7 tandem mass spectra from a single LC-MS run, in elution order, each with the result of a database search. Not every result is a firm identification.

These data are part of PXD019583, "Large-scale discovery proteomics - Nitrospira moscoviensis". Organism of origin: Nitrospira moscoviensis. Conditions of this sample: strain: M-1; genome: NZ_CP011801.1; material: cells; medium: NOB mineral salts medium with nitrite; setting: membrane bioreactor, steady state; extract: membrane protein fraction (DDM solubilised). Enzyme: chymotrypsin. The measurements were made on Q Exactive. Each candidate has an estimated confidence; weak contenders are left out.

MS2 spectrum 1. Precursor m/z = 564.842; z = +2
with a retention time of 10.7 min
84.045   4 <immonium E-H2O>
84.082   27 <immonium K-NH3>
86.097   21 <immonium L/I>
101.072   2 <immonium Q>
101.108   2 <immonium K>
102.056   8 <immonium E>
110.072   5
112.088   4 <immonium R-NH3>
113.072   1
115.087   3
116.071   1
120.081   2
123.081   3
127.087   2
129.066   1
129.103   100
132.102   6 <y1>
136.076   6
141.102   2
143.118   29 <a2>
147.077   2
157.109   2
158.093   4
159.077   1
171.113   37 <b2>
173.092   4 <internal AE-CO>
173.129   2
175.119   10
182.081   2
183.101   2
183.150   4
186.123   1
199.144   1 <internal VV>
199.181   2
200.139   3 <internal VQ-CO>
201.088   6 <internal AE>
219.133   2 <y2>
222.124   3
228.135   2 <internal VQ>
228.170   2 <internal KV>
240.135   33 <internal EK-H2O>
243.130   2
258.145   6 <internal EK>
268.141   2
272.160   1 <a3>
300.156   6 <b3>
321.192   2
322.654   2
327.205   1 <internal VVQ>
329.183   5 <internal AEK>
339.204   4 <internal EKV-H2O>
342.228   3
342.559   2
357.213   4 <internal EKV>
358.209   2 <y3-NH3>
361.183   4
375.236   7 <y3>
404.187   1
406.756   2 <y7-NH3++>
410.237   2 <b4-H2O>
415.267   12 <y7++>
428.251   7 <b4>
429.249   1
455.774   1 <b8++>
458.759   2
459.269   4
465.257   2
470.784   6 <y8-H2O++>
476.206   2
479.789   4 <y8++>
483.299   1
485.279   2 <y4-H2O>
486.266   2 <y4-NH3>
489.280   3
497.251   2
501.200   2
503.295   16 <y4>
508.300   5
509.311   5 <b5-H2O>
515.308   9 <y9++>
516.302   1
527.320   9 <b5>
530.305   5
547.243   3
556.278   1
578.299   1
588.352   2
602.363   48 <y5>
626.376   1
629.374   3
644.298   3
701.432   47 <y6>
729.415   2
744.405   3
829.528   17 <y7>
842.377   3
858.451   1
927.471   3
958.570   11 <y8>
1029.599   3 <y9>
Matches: {"VAEKVVQRSL": "high, 99%"}

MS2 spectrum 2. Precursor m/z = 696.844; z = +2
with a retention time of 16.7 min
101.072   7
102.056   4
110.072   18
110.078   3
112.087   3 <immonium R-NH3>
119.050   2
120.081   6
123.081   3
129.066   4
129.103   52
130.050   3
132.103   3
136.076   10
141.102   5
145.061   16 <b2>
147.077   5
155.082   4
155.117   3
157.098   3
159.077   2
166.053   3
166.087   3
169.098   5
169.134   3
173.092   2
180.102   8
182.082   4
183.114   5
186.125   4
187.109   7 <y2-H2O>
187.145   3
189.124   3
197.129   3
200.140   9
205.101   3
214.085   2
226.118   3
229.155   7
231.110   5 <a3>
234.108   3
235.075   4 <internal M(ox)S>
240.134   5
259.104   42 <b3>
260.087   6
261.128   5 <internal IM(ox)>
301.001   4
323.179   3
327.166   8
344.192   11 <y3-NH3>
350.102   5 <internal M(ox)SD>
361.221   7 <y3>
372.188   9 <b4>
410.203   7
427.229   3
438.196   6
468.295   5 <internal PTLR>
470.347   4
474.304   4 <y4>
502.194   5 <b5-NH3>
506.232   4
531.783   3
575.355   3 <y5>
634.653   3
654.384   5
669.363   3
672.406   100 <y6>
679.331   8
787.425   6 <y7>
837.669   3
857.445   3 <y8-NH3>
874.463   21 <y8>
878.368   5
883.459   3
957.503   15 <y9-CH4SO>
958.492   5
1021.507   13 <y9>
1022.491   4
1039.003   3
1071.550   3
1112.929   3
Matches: {"SGNIM(ox)SDPTLRVS": "high, 99%"}

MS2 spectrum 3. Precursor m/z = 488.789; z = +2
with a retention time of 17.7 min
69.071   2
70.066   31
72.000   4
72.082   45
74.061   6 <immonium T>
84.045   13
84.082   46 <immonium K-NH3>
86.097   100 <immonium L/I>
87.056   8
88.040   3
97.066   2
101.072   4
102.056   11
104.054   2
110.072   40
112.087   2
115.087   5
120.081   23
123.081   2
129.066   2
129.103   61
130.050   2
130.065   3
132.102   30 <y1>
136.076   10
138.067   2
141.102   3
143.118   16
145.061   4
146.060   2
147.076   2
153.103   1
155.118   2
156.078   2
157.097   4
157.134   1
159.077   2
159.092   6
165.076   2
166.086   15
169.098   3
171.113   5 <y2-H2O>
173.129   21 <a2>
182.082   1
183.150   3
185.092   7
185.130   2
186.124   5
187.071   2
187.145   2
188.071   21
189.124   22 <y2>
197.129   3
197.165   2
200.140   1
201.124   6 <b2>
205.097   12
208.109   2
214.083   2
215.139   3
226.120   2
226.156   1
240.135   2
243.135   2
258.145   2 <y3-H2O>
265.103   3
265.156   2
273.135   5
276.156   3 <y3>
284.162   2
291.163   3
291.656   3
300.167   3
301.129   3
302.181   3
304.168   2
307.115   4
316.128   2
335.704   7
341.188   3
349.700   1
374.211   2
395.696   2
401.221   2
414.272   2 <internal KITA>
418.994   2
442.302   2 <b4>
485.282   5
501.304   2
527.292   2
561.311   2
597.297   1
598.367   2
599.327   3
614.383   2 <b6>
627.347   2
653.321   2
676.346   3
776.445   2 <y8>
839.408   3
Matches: {"SIKITASSGL": "medium, 70%"}

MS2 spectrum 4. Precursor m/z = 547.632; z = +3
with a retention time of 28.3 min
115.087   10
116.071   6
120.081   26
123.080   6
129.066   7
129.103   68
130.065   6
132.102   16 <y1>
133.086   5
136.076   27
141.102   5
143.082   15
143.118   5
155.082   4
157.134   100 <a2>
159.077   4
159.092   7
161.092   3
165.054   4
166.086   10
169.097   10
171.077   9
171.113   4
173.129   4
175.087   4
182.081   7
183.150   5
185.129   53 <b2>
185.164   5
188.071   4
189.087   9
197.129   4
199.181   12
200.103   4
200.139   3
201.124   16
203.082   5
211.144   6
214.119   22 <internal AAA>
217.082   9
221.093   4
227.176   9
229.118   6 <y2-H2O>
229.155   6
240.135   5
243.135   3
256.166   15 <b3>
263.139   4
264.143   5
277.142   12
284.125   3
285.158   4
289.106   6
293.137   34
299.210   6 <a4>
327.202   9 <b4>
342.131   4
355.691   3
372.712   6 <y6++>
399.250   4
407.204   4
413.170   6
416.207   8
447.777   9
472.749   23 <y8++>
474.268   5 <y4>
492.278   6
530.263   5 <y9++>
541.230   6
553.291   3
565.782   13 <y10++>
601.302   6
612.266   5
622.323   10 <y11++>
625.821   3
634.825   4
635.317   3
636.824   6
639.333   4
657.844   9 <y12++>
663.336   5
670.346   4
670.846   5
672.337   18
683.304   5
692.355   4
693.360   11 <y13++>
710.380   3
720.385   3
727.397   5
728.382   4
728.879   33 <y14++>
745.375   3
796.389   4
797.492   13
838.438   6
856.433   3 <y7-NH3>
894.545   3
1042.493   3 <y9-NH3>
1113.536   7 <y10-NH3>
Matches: {"AIAAALADAENRARDL": "high, 99%"}

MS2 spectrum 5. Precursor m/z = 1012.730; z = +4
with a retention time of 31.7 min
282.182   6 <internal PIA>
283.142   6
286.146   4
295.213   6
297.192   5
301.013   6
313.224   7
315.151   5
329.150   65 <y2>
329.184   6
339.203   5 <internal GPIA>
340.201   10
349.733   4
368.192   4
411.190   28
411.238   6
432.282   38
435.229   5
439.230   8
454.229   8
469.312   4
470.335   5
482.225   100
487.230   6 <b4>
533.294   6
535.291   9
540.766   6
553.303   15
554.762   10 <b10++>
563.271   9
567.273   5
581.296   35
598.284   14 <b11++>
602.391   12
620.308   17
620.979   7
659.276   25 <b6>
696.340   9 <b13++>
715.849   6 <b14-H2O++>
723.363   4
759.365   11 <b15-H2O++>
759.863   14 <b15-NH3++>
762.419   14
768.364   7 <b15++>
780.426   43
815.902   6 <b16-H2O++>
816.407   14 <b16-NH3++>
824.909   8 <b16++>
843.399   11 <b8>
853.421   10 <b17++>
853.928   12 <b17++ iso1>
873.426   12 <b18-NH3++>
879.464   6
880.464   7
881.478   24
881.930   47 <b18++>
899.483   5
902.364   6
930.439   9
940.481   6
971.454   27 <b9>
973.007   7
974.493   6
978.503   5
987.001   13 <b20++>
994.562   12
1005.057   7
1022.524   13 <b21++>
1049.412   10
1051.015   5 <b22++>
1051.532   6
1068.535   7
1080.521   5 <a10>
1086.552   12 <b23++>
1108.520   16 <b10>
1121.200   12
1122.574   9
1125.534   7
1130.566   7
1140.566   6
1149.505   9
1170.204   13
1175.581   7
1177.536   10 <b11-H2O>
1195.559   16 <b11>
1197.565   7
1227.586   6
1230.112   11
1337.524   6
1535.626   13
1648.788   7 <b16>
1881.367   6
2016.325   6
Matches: {"RNSEGDLAQHSPVGSLGGPIAGAATNGQDGSRDADM(ox)VIFY via the M+1 peak": "low, 50%", "RNSEGDLAQHSPVGSLGGPIAGAATN(deam)GQDGSRDADM(ox)VIFY": "low, 40%"}

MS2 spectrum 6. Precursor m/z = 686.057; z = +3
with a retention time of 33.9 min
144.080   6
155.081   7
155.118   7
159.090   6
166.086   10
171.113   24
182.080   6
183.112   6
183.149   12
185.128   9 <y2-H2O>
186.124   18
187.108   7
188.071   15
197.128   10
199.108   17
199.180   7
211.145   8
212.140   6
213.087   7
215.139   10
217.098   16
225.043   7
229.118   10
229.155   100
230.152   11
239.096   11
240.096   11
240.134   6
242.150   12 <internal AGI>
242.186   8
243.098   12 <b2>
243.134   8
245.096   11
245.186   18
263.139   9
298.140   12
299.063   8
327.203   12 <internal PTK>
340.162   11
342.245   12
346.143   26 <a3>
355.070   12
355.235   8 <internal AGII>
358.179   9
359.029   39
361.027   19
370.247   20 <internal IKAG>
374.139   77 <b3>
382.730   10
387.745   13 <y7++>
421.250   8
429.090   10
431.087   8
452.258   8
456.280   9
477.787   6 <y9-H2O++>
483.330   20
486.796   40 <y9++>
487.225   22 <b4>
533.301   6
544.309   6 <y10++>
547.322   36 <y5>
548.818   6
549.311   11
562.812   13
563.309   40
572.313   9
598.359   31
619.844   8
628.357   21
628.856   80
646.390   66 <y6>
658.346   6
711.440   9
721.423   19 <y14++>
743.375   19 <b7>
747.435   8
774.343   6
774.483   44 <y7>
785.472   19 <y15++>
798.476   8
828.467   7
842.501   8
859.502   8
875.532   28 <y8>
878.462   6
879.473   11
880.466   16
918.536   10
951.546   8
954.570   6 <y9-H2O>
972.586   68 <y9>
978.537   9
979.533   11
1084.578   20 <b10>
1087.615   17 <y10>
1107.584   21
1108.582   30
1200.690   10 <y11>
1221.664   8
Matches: {"(fo)-VDMIKAGIIDPTKVSRTAL": "fairly high, 90%"}

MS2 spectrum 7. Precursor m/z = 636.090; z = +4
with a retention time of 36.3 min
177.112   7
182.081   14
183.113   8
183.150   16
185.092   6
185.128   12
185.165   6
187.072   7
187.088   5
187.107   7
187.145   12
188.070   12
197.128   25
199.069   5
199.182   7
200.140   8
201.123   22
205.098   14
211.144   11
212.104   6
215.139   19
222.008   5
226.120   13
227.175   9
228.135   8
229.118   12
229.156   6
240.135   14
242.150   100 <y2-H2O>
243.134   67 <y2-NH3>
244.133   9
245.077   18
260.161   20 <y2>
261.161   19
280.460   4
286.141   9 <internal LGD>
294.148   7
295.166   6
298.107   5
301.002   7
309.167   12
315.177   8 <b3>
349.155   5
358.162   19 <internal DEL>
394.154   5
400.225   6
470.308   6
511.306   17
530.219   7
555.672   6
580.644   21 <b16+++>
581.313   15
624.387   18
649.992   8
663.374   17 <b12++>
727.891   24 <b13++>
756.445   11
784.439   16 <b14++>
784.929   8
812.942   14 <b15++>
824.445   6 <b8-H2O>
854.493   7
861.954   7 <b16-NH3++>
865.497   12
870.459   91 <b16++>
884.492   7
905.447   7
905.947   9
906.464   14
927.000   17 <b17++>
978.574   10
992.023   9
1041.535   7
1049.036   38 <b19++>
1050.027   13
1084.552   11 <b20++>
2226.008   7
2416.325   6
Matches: {"TGRQAKEARLVDELGDLEDAIQL via the M+1 peak": "fairly high, 90%"}